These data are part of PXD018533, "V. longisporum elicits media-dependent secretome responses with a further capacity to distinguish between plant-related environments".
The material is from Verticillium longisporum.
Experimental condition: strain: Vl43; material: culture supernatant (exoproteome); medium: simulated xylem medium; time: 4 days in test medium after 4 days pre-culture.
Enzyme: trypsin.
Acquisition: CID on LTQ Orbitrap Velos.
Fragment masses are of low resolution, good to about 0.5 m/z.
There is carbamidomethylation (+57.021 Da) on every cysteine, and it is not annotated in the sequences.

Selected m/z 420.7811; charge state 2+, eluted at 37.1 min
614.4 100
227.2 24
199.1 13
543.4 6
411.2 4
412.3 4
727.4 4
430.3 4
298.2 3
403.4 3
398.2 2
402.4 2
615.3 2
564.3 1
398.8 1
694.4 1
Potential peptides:
* ILALPSVK - 0.99
PTMs: none | Molecular formula: C40H73N9O10 | Calculated mass: 839.5480 Da | Matched intensity: 93% | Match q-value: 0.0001 | Residues the ladder does not order: P5-V7
Ion assignments:
a2 199.1
b2 227.2
b3 298.2
b4 411.2
y4 430.3
y5 543.4
y6 614.4
y6 13C 615.3
b7 694.4
y7 727.4